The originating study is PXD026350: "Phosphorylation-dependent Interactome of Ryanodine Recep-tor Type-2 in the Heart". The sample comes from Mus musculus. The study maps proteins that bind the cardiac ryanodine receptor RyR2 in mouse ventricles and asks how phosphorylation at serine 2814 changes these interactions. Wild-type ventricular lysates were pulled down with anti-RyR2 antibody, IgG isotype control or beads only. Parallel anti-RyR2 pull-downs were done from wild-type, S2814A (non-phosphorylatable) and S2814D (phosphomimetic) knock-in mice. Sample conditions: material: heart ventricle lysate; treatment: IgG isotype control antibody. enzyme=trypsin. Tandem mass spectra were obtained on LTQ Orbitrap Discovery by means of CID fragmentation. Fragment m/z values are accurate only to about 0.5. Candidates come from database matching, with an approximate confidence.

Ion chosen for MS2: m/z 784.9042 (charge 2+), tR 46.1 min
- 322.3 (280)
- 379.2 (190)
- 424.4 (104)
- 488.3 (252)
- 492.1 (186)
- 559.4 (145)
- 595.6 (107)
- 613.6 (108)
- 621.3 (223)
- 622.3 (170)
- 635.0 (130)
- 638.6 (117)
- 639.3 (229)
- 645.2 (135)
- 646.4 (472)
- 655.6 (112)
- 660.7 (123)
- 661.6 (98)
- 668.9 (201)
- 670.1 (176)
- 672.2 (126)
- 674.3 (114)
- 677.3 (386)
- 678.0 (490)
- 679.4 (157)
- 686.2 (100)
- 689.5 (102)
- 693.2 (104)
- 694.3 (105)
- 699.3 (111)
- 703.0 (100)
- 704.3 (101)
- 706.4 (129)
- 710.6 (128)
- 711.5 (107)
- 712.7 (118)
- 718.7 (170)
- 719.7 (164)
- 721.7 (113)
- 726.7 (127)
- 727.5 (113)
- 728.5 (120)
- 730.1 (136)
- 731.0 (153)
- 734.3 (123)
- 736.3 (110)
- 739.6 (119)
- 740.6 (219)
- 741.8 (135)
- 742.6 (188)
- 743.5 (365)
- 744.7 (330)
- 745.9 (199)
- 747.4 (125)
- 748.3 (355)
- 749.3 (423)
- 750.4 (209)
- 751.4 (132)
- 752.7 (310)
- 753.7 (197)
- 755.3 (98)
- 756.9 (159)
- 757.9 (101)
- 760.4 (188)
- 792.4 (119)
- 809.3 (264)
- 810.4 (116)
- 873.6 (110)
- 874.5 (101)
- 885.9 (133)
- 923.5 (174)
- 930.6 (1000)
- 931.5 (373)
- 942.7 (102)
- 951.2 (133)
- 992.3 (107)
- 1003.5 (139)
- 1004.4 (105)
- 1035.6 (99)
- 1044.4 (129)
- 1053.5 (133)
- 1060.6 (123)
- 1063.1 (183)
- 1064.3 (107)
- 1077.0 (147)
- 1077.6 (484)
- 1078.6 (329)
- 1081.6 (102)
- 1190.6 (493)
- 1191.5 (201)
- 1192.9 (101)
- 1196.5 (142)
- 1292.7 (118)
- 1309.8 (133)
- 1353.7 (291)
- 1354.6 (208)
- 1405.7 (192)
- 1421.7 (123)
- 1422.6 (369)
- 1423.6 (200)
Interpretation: [+57.0215]-SAYLM[+15.9949]GLNSADLLK (more likely than not)
Peak labels:
379.2 b3
488.3 y4
492.1 b4
559.4 y5
621.3 b5-H2O
639.3 b5
646.4 y6
677.3 y12++
760.4 y7
809.3 b7
810.4 b7 iso1
873.6 y8
923.5 b8
930.6 y9
931.5 y9 iso1
992.3 b9-H2O
1077.6 y10
1078.6 y10 iso1
1081.6 b10
1190.6 y11
1191.5 y11 iso1
1196.5 b11
1353.7 y12
1354.6 y12 iso1
1405.7 b13-NH3
1422.6 b13
1423.6 b13 iso1